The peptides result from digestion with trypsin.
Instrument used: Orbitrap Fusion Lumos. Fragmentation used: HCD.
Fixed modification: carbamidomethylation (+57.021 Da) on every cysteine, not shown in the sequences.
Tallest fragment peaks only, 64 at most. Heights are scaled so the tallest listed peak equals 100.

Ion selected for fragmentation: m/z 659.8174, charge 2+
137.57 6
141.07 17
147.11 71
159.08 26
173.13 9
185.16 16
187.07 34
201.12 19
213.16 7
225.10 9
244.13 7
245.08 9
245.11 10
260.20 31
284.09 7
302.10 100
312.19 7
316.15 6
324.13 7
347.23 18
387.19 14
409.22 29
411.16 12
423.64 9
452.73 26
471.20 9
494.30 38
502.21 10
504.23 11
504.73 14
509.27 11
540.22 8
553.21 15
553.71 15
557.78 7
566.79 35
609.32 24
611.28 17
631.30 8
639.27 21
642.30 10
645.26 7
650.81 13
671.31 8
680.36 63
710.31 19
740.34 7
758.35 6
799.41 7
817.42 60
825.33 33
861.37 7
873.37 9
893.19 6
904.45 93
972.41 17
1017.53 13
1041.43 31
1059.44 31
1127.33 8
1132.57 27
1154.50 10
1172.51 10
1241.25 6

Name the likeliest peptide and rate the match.
GEDLSHADFSLK (99%)

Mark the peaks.
y1 (147.11); y2 (260.20); y3 (347.23); y4 (494.30); y5 (609.32); y6 (680.36); y7 (817.42); y7^2+ (409.22); y8 (904.45); y8^2+ (452.73); y9 (1017.53); y9^2+ (509.27); y10 (1132.57); y10^2+ (566.79); y11^2+ (631.30); b2 (187.07); b3 (302.10); b5 (502.21); b6 (639.27); b7 (710.31); b8 (825.33); b9 (972.41); b10 (1059.44); b11 (1172.51); y7-H2O (799.41); y10-H2O^2+ (557.78); b3-H2O (284.09); b10-H2O (1041.43); b11-H2O (1154.50); a2 (159.08); a6 (611.28); parent-H2O^2+ (650.81); internal-LS-CO (173.13); internal-LS (201.12); internal-SH (225.10); internal-ED (245.08); internal-DLS (316.15); internal-HAD (324.13); internal-SHAD (411.16); internal-HADF (471.20)

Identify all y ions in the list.
y1, y2, y3, y4, y5, y6, y7, y8, y9, y10 and y11.